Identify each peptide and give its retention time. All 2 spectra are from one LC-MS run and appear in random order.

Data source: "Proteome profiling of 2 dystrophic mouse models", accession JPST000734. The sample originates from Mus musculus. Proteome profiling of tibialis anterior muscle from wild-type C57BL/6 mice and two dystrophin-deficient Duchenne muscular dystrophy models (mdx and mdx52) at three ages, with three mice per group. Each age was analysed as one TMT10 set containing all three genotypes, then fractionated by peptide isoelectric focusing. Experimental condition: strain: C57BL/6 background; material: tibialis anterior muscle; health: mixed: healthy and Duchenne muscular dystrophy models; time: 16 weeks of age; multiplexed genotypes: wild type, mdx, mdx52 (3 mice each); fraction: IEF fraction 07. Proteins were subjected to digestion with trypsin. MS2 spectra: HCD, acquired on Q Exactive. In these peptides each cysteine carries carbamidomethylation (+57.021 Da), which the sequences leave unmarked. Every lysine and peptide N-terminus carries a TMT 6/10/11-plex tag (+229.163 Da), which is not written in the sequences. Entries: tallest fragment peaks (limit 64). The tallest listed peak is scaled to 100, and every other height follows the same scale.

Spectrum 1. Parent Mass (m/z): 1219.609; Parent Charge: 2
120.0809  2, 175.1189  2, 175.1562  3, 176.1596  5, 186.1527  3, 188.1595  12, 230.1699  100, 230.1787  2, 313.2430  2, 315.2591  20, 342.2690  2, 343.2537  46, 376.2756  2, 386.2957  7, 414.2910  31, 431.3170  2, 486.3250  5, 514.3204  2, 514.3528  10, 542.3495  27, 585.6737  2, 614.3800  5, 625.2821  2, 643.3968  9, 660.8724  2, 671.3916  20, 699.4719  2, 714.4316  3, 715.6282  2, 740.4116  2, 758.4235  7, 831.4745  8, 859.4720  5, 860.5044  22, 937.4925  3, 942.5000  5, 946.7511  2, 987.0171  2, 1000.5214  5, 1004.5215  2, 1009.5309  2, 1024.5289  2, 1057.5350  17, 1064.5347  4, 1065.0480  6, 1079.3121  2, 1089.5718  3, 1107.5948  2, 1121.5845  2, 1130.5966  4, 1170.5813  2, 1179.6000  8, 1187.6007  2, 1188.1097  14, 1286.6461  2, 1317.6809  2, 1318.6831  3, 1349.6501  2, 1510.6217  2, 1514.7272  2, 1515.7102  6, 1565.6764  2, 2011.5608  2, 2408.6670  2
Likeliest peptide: LAQESTM(+15.99)DVENDKQQLD, very high, 99%
Identified fragments: 860.5044 is y5 | 1089.5718 is y7 | 1317.6809 is y9 | 343.2537 is b1 | 414.2910 is b2 | 542.3495 is b3 | 671.3916 is b4 | 758.4235 is b5 | 859.4720 is b6 | 1349.6501 is b10 | 740.4116 is b5-H2O | 1057.5350 is b8-CH4SO | 315.2591 is a1 | 386.2957 is a2 | 514.3528 is a3 | 643.3968 is a4 | 831.4745 is a6 | 486.3250 is KQ internal | 614.3800 is KQQ internal | 230.1699 is whole tag | 1318.6831 is y9+i
Eluted at 41.5 min

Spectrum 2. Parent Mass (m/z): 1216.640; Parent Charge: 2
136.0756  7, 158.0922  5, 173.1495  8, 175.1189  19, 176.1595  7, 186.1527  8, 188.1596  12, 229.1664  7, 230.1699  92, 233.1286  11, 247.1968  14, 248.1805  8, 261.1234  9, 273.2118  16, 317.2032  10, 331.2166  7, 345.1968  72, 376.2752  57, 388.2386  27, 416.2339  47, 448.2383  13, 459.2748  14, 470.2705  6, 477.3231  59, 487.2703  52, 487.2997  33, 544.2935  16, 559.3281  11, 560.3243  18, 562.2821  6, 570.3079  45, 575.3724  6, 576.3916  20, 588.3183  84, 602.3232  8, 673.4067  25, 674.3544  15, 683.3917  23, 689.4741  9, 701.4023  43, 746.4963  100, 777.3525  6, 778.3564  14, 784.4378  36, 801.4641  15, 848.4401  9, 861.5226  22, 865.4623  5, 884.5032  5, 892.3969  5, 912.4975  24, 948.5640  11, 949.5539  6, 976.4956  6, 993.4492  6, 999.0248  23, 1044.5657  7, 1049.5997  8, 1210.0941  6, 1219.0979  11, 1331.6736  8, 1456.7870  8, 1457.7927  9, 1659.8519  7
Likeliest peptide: DAATIM(+15.99)QPYFTSN(+0.98)GLVTK, very high, 99%
Identified fragments: 376.2752 is y1 | 477.3231 is y2 | 576.3916 is y3 | 689.4741 is y4 | 746.4963 is y5 | 861.5226 is y6 | 948.5640 is y7 | 1049.5997 is y8 | 1456.7870 is y11 | 345.1968 is b1 | 416.2339 is b2 | 487.2703 is b3 | 588.3183 is b4 | 701.4023 is b5 | 848.4401 is b6 | 976.4956 is b7 | 570.3079 is b4-H2O | 683.3917 is b5-H2O | 784.4378 is b6-CH4SO | 912.4975 is b7-CH4SO | 317.2032 is a1 | 388.2386 is a2 | 459.2748 is a3 | 560.3243 is a4 | 673.4067 is a5 | 233.1286 is PY-CO internal | 261.1234 is PY internal | 136.0756 is imm(Y) | 230.1699 is whole tag | 1457.7927 is y11+i
Eluted at 52.6 min